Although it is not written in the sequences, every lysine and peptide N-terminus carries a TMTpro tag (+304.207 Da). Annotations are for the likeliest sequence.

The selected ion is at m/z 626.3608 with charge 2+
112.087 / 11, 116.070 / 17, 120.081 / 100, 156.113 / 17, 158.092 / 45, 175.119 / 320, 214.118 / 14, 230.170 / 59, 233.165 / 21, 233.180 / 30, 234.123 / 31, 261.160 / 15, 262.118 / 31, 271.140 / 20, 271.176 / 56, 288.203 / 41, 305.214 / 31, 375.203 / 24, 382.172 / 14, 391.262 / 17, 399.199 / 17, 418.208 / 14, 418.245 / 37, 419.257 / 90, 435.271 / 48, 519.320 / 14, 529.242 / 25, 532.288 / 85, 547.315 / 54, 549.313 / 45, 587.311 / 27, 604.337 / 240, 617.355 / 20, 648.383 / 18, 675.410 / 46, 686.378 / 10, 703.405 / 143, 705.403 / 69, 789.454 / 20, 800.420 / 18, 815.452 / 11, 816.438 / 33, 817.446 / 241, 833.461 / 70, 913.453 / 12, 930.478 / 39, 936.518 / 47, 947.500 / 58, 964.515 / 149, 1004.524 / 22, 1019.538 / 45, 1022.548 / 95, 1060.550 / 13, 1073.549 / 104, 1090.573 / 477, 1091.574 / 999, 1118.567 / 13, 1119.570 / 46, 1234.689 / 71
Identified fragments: {"y1 +R": 175.12, "y2 +L": 288.20, "y3 +F": 435.27, "y4 +N": 549.31, "y5 +V": 648.38, "y6 +G": 705.40, "y7 +Q": 833.46, "b1 +N": 419.26, "b2 +Q": 547.32, "b3 +G": 604.34, "b4 +V": 703.41, "b5 +N": 817.45, "b6 +F": 964.52, "y1-NH3": 158.09, "y2-NH3": 271.18, "y3-NH3": 418.25, "y4-NH3": 532.29, "y7-NH3": 816.44, "b3-NH3": 587.31, "b4-NH3": 686.38, "b5-NH3": 800.42, "a1": 391.26, "a2": 519.32, "a4": 675.41, "a5": 789.45, "a6": 936.52, "p-H2O 2+": 617.36, "int VN": 214.12, "int FL-CO": 233.17, "int NF-CO": 234.12, "int FL": 261.16, "int NF": 262.12, "int GVN": 271.14, "int NFL": 375.20, "int QGVN": 399.20, "int GVNF": 418.21, "imm(R-NH3)": 112.09, "imm(F)": 120.08, "intact tag": 305.21}
Possible sequences:
1) NQGVNFLR (prob. 0.99)
Monoisotopic mass: 1250.7056 Da
Cleavages seen: 7 of 7
Neutral mass: 1250.707 Da

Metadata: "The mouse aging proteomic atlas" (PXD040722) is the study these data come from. Source species: Mus musculus. Sample conditions: strain: C57BL/6J; genotype: wild type; mixed in run: ages 6, 15, 24 and 30 months. Protease for the digest: trypsin. Data were collected on Orbitrap Fusion Lumos.